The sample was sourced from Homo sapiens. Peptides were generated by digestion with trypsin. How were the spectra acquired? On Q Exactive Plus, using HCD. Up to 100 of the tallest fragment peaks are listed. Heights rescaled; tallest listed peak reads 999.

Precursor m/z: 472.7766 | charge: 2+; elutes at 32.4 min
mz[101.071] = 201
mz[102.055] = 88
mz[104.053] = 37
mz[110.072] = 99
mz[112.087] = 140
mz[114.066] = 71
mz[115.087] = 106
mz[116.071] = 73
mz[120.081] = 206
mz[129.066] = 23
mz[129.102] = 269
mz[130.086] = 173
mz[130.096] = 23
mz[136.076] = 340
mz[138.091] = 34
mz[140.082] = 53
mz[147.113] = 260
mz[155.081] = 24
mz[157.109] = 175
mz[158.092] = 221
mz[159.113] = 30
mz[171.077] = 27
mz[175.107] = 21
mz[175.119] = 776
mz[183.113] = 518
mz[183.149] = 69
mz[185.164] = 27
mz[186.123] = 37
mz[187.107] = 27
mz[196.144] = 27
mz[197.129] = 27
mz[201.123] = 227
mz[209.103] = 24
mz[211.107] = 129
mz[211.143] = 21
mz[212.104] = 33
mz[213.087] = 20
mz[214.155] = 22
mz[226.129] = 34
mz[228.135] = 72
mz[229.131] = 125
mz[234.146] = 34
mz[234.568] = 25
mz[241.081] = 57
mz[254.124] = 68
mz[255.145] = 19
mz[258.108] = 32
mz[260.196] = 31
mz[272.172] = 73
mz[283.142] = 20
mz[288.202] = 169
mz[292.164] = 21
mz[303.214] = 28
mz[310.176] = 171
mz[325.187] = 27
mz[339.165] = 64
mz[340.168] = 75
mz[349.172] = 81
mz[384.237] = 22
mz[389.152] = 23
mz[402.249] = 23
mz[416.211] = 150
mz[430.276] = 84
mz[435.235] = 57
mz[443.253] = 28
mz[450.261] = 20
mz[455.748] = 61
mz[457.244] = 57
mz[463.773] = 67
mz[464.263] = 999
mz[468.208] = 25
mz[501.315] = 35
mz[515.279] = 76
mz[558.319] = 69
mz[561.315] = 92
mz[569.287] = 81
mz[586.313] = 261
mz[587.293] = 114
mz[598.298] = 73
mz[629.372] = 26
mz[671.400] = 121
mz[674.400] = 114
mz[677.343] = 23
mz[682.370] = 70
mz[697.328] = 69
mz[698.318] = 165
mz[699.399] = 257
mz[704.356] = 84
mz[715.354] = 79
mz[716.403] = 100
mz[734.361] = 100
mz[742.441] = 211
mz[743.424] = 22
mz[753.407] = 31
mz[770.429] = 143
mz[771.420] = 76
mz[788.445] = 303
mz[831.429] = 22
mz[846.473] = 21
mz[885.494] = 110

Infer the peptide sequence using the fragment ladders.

Precursor at m/z 472.7766 and 2+, hence neutral mass 943.539 Da.

y ladder as read from the C-terminus, with water plus a proton (19.018) as the base:
y1 175.119: +156.101 = R
y? 430.276: +255.157 = a gap that fits R + V (order open)
y? 561.315: +131.039 = M
y? 674.400: +113.085 = L/I
y? 788.445: +114.045 = N
Interval from the last y ion to the full peptide (MH+): 156.10 = R

The b ladder begins at 1.007 (a proton) and is read from the N-terminus:
b? 384.237: +383.230 = an open gap
b? 515.279: +131.042 = M
b? 586.313: +71.034 = A
b? 699.399: +113.086 = L/I
b? 770.429: +71.030 = A
(MH+ - H2O) less the final b ion: 156.11 = R

matched_peptide = RNLMALAR; calculated_mass = 943.539 Da. The ladders do not distinguish L from I.

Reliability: firm, 99%
Fragment ions: 175.119: y1, 430.276: y4, 561.315: y5, 674.400: y6, 788.445: y7, 384.237: b3, 515.279: b4, 586.313: b5, 699.399: b6, 770.429: b7, 157.109: y1-H2O, 158.092: y1-NH3, 229.131: y2-NH3, 771.420: y7-NH3, 254.124: b2-NH3, 569.287: b5-NH3, 682.370: b6-NH3, 753.407: b7-NH3, 558.319: a5, 671.400: a6, 742.441: a7, 463.773: prec-H2O++, 464.263: prec-NH3++, 104.053: immonium M, 112.087: immonium R-NH3